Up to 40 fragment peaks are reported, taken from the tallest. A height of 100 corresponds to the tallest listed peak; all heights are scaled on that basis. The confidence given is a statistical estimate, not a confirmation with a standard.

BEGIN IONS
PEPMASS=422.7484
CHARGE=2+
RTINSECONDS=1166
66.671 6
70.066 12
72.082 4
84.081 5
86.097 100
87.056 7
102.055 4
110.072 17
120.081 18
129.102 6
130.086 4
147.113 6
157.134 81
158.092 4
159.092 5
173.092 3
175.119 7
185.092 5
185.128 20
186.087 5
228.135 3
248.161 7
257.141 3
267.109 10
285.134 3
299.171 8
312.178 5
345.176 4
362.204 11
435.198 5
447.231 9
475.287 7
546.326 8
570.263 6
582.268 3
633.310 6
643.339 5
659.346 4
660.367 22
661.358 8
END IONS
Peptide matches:
#1 ALNALNTK (very high)
PTMs: none | Calculated mass: 843.4814 Da | Mass error: +1.0 ppm | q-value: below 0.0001 | Observed mass: 843.482 Da
Annotated peaks: {"86.097": "imm L/I", "157.134": "a2", "660.367": "y6", "185.128": "b2", "362.204": "y3", "546.326": "y5", "299.171": "b3", "87.056": "imm N", "475.287": "y4", "248.161": "y2", "129.102": "y1-H2O", "147.113": "y1", "643.339": "y6-NH3", "84.081": "imm K-NH3", "186.087": "internal NA", "158.092": "internal NA-CO", "345.176": "y3-NH3", "130.086": "y1-NH3", "228.135": "internal LN"}

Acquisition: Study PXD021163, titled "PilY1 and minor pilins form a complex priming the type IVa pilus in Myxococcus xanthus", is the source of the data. The sample was prepared from Myxococcus xanthus DK 1622. Recorded for this sample: strain: DK1622 derivative. Digestion was done with trypsin. Instrument: Q Exactive.